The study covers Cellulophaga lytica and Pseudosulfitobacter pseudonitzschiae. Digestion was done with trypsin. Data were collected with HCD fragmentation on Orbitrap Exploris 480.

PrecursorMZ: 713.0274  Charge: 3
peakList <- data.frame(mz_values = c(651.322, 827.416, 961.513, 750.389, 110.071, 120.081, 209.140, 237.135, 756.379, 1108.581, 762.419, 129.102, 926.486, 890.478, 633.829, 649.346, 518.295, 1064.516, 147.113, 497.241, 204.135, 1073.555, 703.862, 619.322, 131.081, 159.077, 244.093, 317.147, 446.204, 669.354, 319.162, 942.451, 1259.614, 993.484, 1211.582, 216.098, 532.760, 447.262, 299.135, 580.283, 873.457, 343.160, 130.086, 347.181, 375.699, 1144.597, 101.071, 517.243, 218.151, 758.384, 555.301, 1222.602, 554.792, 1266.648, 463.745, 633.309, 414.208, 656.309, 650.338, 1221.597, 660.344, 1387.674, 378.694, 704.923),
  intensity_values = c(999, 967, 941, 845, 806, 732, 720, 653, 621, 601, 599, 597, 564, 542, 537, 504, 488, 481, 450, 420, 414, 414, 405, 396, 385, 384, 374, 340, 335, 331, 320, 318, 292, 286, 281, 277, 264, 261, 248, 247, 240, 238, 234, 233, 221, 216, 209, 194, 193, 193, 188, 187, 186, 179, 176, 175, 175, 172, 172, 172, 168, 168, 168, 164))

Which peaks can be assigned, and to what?
651.322 b6, 827.416 y7, 750.389 b7, 110.071 imm H, 120.081 imm F, 209.140 a2, 237.135 b2, 756.379 y6, 129.102 y1-H2O, 926.486 y8, 1064.516 b10, 147.113 y1, 497.241 b9++, 1073.555 y9, 619.322 y5, 244.093 int(QD), 942.451 y17-NH3++, 1259.614 y11, 993.484 b9, 1211.582 b11, 216.098 int(NT), 532.760 b10++, 580.283 b5, 343.160 int(VQD), 130.086 y1-NH3, 347.181 b3-H2O, 375.699 b7++, 1144.597 y10, 101.071 imm Q, 218.151 y2, 463.745 y8++, 633.309 b6-H2O, 414.208 y7++, 1387.674 y12, 378.694 y6++

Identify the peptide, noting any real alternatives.
HVQNTAVQDAFVAHTNWAK
Confidence in the match: very strong, 99%

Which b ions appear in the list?
b2, b5, b6, b7, b9, b10 and b11.

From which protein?
Uridine phosphorylase (Celly_2926, F0RC79, Cellulophaga lytica), residues 149 to 167.